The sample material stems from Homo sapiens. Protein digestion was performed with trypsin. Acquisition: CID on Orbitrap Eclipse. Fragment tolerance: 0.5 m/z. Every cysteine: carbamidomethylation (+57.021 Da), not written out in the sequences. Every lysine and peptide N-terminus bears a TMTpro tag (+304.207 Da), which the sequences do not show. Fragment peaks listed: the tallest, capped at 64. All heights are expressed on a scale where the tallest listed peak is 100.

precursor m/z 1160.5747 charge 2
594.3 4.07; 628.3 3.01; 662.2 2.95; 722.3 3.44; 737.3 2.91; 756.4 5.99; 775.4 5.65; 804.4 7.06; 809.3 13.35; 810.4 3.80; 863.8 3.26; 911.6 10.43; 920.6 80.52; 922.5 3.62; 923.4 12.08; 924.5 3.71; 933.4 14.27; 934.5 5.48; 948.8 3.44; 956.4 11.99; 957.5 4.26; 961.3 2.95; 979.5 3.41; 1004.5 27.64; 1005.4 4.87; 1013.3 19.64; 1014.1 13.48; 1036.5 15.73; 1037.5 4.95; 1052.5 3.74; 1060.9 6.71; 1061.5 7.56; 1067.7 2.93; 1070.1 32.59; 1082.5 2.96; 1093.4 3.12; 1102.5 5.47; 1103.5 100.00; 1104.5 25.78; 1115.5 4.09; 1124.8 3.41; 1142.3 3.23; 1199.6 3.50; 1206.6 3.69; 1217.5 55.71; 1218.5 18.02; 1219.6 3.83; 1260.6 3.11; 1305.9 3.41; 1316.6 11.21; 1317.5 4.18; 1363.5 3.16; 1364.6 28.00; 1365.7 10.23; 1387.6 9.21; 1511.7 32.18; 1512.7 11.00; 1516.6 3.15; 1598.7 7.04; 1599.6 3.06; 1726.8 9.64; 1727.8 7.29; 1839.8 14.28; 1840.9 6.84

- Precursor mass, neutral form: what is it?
  2319.135 Da, the result of (m/z minus 1.00728) times 2.

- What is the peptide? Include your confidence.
  * QENQEAVGGFFSQIGELY	99%

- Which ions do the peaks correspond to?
  1103.5: y9 or b7
1217.5: y11
1511.7: b11
1364.6: b10
1004.5: b6
1218.5: y11 iso1
1839.8: b14
933.4: b5
809.3: y7
956.4: y8
1316.6: y12
1512.7: b11 iso1
1365.7: b10 iso1
1726.8: b13
1387.6: y13
1727.8: b13 iso1
804.4: b4
1598.7: b12
1840.9: b14 iso1
934.5: b5 iso1
1005.4: b6 iso1
957.5: y8 iso1
1317.5: y12 iso1
594.3: y5
810.4: y7 iso1
722.3: y6
1516.6: y14
1599.6: b12 iso1

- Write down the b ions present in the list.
  b4, b5, b6, b10, b11, b12, b13 and b14.

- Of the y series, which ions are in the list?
  y5, y6, y7, y8, y11, y12, y13 and y14.